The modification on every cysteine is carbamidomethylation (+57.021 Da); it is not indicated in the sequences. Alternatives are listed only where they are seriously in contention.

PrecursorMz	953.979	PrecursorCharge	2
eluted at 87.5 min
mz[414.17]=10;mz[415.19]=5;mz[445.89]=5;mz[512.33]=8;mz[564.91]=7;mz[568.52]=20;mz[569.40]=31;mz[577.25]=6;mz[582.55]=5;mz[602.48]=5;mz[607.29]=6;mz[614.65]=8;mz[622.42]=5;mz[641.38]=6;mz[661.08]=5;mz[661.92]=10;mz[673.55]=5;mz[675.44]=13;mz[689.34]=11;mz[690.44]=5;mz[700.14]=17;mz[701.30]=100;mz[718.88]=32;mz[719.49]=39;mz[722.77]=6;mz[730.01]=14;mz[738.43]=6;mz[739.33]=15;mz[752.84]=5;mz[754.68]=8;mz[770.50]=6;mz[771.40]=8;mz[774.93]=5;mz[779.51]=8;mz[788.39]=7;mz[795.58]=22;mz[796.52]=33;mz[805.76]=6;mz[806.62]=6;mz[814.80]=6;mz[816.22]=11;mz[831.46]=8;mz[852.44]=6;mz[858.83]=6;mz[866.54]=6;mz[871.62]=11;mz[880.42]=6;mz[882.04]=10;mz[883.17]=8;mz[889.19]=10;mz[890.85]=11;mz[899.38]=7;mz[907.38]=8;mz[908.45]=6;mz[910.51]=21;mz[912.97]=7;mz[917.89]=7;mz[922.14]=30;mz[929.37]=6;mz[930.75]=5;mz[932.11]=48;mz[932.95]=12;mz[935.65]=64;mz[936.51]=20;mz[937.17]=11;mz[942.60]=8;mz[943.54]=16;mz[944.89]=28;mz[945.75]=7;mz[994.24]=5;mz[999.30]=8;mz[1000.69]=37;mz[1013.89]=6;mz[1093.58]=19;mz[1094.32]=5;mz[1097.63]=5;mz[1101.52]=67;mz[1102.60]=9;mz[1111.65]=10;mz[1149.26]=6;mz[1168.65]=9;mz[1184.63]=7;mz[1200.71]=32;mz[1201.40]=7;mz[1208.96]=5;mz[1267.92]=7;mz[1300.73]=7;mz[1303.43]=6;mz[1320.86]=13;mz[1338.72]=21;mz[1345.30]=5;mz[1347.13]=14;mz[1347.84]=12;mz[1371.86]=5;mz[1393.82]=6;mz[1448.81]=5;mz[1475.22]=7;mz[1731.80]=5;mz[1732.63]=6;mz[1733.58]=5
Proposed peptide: SSEGAQFVTGFGGIGAM[Oxidation]LR[Label:13C(6)]
P(correct): 0.99
PTMs: oxidation on M17 and a heavy SILAC label on R19
Chemical formula: C76[13C]6H129N23O27S
Cleavages seen: 11 of 18
Taxon: Saccharomyces cerevisiae
Precursor neutral mass: 1905.943 Da
Residues whose order the peaks leave open: S2-A5, G13-I14, A16-R19
Peak annotations: 414.17: b5-H2O; 512.33: y4; 569.40: y5; 689.34: b7-H2O; 738.43: y14^2+; 779.51: y8-NH3; 788.39: b8-H2O; 796.52: y8; 907.38: b9; 908.45: b9 M+1; 910.51: y18^2+; 943.54: y9; 944.89: parent-H2O^2+; 1000.69: y10; 1093.58: b11-H2O; 1101.52: y11; 1102.60: y11 M+1; 1111.65: b11; 1168.65: b12; 1200.71: y12; 1338.72: b14; 1347.84: y13; 1448.81: b16-H2O

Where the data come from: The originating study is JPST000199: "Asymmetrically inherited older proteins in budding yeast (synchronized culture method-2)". Source organism: Saccharomyces cerevisiae. The sample: run type: fraction series; material: daughter cells; time: one synchronized cell cycle from virgin G1 cells; fraction: 9. The digesting enzyme was trypsin. Spectra from LTQ Orbitrap. MS2 resolution: low (0.5 m/z tolerance).